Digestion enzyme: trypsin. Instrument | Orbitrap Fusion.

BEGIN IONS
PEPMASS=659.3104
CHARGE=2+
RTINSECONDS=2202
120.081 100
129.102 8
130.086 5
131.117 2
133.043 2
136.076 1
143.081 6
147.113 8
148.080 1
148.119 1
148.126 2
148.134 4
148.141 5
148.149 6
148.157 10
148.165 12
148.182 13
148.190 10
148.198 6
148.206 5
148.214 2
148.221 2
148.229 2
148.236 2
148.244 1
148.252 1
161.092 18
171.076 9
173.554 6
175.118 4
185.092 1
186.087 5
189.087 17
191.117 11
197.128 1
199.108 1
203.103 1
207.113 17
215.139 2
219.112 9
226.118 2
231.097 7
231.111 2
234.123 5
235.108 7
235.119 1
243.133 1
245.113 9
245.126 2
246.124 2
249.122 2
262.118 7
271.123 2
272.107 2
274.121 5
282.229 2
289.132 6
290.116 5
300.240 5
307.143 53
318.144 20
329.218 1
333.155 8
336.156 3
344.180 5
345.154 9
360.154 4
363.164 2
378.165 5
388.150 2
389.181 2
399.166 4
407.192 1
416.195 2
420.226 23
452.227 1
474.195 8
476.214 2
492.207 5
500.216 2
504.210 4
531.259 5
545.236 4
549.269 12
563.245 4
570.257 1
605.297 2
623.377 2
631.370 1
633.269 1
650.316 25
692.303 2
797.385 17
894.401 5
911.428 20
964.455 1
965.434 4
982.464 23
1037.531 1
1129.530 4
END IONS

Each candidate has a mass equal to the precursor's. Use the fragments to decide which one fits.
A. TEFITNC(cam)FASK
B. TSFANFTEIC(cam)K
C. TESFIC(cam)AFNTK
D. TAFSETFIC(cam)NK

Option: B; peptide: TSFANFTEIC(cam)K. Matches (b and y ions) = 3 for A, 12 for B, 2 for C and 3 for D.

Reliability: 99%
Peak annotations: 120.081 [imm. F]; 129.102 [y1-H2O]; 130.086 [y1-NH3]; 133.043 [imm. C(cam)]; 147.113 [y1]; 161.092 [a2]; 171.076 [b2-H2O]; 186.087 [int AN]; 189.087 [b2]; 191.117 [int FA-CO]; 203.103 [int TE-CO]; 207.113 [int SF-CO]; 215.139 [int EI-CO]; 219.112 [int FA]; 231.097 [int TE]; 231.111 [int FT-H2O]; 234.123 [int NF-CO]; 235.108 [int SF]; 243.133 [int EI]; 249.122 [int FT]; 262.118 [int NF]; 274.121 [int IC(cam)]; 289.132 [y2-H2O]; 290.116 [y2-NH3]; 307.143 [y2]; 318.144 [b3-H2O]; 333.155 [int FAN]; 336.156 [b3]; 344.180 [int TEI]; 345.154 [int NFT-H2O]; 360.154 [int FTE-H2O]; 363.164 [int NFT]; 378.165 [int FTE]; 389.181 [b4-H2O]; 407.192 [b4]; 420.226 [y3]; 492.207 [int NFTE]; 504.210 [b5-NH3]; 531.259 [y4-H2O]; 549.269 [y4]; 650.316 [y5]; 797.385 [y6]; 894.401 [y7-NH3]; 911.428 [y7]; 964.455 [y8-H2O]; 965.434 [y8-NH3]; 982.464 [y8]; 1129.530 [y9]